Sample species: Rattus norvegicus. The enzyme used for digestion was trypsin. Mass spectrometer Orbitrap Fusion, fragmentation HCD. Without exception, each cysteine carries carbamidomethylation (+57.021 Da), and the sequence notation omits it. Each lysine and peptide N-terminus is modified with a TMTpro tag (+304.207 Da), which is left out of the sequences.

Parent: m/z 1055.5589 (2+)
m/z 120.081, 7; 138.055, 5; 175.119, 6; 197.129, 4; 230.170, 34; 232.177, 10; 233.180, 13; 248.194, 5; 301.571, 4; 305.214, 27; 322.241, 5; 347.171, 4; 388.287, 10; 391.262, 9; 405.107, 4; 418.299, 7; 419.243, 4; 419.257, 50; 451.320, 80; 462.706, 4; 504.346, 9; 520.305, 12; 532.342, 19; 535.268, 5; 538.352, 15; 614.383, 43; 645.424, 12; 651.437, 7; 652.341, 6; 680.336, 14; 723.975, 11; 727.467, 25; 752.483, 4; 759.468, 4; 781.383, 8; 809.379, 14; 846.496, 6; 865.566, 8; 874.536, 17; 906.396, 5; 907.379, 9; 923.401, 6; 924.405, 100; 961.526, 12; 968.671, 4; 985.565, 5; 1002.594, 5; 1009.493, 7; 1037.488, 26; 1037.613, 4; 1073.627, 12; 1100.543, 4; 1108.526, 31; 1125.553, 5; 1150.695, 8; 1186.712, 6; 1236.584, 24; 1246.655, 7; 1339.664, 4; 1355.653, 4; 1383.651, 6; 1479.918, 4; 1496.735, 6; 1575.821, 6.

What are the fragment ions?
  451.320 y1 +K
  614.383 y2 +Y
  727.467 y3 +L
  874.536 y4 +F
  1002.594 y5 +Q
  1073.627 y6 +A
  1186.712 y7 +I
  419.257 b1 +N
  520.305 b2 +T
  680.336 b3 +C
  809.379 b4 +E
  924.405 b5 +D
  1037.488 b6 +I
  1108.526 b7 +A
  1236.584 b8 +Q
  1383.651 b9 +F
  1496.735 b10 +L
  985.565 y5-NH3
  906.396 b5-H2O
  907.379 b5-NH3
  391.262 a1
  652.341 a3
  781.383 a4
  1009.493 a6
  1355.653 a9
  347.171 int. AQF
  405.107 int. CED
  120.081 imm(F)
  305.214 cleaved tag

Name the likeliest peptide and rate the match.
#1 NTCEDIAQFLYK 0.99